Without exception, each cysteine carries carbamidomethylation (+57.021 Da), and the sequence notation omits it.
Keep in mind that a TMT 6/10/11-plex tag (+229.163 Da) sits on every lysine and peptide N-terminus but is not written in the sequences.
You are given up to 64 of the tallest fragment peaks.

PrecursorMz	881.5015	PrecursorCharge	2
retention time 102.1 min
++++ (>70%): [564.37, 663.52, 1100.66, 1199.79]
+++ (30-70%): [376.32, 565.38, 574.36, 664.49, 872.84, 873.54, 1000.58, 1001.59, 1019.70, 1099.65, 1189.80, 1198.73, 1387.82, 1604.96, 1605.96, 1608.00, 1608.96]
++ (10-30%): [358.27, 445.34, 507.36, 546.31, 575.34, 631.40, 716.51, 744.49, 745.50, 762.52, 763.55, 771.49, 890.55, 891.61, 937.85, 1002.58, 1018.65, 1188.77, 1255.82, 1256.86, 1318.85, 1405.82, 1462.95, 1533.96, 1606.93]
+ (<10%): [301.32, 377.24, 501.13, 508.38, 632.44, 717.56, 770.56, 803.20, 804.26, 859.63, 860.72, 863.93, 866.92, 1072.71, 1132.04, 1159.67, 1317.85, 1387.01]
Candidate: AGSEGLQQVVGMK
Reliability: firm
Alternatives: n/a
Elemental formula: C70[13C]8H134N18[15N]2O23S
Theoretical neutral mass: 1760.9860 Da
Share of listed intensity explained: 47%
Bond coverage: 12 of 12
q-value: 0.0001
Precursor neutral mass: 1760.988 Da
Assignments: b1 = 301.32, b2 = 358.27, y1 = 376.32, y1 iso1 = 377.24, b3 = 445.34, y2 = 507.36, y2 iso1 = 508.38, a4 = 546.31, y3 = 564.37, b4 = 574.36, b4 iso1 = 575.34, b5 = 631.40, y4 = 663.52, y4 iso1 = 664.49, a6 = 716.51, b6 = 744.49, y5 = 762.52, p-H2O++ = 872.84, y6 = 890.55, b8 = 1000.58, y7-NH3 = 1001.59, y7-NH3 iso1 = 1002.58, y7 = 1018.65, b9 = 1099.65, y9 = 1188.77, b10 = 1198.73, b11 = 1255.82, y10 = 1317.85, y11-NH3 = 1387.82

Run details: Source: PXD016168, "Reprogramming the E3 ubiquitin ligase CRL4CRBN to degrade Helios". This sample is of Homo sapiens origin. Experimental condition: run type: fraction series; strain: Jurkat; material: cells; health: T-cell acute lymphoblastic leukemia cell line; time: 4 hours; tmt channels: vehicle (DMSO) x3, ALV1 1 µM, ALV2 1 µM; fraction: 17. The sample was digested using trypsin. Precursors were fragmented using CID; instrument: Orbitrap Fusion Lumos. Expect fragment mass errors of up to 0.5 m/z.